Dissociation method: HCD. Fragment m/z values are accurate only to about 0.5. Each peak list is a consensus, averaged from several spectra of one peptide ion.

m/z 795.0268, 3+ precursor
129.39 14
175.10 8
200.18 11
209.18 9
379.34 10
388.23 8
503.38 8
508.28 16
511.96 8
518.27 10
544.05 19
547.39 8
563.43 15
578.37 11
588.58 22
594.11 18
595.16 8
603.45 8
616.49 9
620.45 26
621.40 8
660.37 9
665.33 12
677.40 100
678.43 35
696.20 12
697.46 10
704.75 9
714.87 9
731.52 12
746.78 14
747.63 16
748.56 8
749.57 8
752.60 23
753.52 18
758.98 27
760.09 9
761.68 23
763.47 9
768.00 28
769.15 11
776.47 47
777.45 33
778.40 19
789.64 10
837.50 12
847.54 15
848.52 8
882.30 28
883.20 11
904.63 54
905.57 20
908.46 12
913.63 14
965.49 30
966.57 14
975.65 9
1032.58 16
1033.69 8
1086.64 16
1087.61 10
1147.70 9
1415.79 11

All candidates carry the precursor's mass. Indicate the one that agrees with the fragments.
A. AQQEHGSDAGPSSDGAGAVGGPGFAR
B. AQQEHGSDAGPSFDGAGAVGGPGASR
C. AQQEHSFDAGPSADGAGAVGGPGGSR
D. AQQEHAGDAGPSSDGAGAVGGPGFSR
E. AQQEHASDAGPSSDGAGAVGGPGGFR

D, sequence AQQEHAGDAGPSSDGAGAVGGPGFSR. Count the b and y ions that match: 8 for A, 5 for B, 7 for C, 20 for D and 8 for E.

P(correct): 0.99
Annotation: 175.10 -> y1 +R, 563.43 -> y5, 620.45 -> y6 +G, 677.40 -> y7 +G, 776.47 -> y8 +V, 388.23 -> y8 2+, 847.54 -> y9 +A, 904.63 -> y10 +G, 975.65 -> y11 +A, 1032.58 -> y12 +G, 200.18 -> b2 +AQ, 665.33 -> b6, 837.50 -> b8 +GD, 908.46 -> b9 +A, 965.49 -> b10 +G, 704.75 -> b15 2+, 660.37 -> y7-NH3, 731.52 -> b16-H2O 2+, 1147.70 -> y13 or y25-H2O 2+, 621.40 -> y6 M+1, 678.43 -> y7 M+1, 848.52 -> y9 M+1, 905.57 -> y10 M+1, 966.57 -> b10 M+1, 1033.69 -> y12 M+1